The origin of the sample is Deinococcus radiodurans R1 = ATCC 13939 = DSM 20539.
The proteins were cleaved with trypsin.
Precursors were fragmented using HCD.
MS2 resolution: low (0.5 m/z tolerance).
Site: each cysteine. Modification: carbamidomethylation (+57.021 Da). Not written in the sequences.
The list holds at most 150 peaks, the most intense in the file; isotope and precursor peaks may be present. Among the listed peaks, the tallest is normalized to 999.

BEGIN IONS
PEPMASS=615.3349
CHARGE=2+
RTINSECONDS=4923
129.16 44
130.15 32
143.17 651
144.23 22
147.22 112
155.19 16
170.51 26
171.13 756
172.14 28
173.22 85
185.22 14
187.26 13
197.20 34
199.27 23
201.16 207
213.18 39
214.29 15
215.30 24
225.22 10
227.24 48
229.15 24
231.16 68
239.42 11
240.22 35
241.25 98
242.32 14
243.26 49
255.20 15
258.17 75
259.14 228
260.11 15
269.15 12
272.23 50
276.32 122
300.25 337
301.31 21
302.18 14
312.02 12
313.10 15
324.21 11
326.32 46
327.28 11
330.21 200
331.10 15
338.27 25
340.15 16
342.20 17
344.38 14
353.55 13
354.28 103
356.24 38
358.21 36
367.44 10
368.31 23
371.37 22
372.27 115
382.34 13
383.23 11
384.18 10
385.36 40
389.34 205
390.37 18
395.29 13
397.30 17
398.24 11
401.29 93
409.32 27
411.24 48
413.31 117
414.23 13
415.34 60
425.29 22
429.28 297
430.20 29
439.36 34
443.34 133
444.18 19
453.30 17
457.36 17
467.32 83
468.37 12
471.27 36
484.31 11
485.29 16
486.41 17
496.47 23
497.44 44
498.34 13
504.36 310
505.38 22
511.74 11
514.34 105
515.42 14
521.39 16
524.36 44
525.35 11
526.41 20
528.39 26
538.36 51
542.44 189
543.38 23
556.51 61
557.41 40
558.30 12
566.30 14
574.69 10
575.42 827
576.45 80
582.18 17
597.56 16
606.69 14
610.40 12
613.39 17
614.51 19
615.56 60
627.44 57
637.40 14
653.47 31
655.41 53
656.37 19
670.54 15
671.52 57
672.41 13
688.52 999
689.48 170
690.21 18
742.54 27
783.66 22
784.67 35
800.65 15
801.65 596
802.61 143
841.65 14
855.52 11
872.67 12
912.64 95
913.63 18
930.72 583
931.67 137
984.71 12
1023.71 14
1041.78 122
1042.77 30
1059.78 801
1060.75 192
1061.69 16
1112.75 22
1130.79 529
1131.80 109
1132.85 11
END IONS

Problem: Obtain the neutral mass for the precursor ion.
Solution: By the relation M = (m/z − 1.00728) × 2, M is 1228.655 Da.

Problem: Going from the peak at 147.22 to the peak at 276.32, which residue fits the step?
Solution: The difference is 129.10, which corresponds to glutamate (E), residue mass 129.04.

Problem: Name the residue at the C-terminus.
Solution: It is lysine (K).

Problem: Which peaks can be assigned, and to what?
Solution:
688.52	y6
575.42	y5
1059.78	y9
171.13	b2
143.17	a2
801.65	y7
930.72	y8
1130.79	y10
300.25	b3
504.36	y4
429.28	b4
389.34	y3
1060.75	y9 13C
542.44	b5
689.48	y6 13C
802.61	y7 13C
931.67	y8 13C
276.32	y2
372.27	y3-NH3
147.22	y1
1131.80	y10 13C
912.64	y8-H2O
401.29	a4
576.45	y5 13C
671.52	y6-NH3
655.41	b6
272.23	a3
411.24	b4-H2O
129.16	y1-H2O
524.36	b5-H2O
784.67	y7-NH3
430.20	b4 13C
543.38	b5 13C
505.38	y4 13C
371.37	y3-H2O
783.66	y7-H2O
1112.75	y10-H2O
656.37	b6 13C
390.37	y3 13C
672.41	y6-NH3 13C
525.35	b5-H2O 13C

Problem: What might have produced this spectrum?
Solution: VAEEILADLEK
Certainty: near certain
Next best: none close

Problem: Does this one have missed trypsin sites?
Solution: Missed sites: 0.

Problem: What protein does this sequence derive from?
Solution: DNA gyrase subunit A (gyrA, Q9RT53), residues 126 to 136.

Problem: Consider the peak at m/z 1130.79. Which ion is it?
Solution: Ion: y10. m/z: 1130.79. Corresponds to the last 10 residues (AEEILADLEK), charge 1+.